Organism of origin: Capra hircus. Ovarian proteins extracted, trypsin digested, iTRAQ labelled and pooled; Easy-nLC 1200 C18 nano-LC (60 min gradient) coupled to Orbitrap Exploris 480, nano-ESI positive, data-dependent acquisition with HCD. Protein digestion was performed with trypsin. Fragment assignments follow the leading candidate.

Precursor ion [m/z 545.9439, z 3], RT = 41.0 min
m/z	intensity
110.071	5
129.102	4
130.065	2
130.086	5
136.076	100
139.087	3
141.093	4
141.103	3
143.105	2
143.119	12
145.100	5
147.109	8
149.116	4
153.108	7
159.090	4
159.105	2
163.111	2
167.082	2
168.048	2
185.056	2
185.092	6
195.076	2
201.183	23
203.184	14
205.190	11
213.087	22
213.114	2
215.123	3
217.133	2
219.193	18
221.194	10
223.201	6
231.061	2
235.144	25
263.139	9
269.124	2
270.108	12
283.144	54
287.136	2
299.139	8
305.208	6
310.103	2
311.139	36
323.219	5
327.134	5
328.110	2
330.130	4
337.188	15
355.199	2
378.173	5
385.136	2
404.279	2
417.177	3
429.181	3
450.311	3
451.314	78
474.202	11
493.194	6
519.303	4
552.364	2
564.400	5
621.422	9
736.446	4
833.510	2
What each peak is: y1 +K[iTRAQ8plex] at 451.314, y2 +L at 564.400, y3 +G at 621.422, y4 +D at 736.446, y5 +P at 833.510, b2 +FY at 311.139, b3 +Y at 474.202, a2 at 283.144, internal-DP-CO at 185.092, internal-DP at 213.087, internal-DD at 231.061, internal-YV-CO at 235.144, internal-YV at 263.139, internal-PDG at 270.108, internal-YY-CO at 299.139, internal-YY at 327.134, internal-VDD at 330.130, internal-DPDG at 385.136, internal-YVDD at 493.194, immonium Y at 136.076
Candidate: FYYVDDPDGLK[iTRAQ8plex] (prob. 99%)
PTMs: an iTRAQ 8-plex tag on K11; Monoisotopic mass: 1634.8135 Da; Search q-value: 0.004; Neutral mass: 1634.810 Da; Order not shown by the fragments: F1-Y2, V4-D6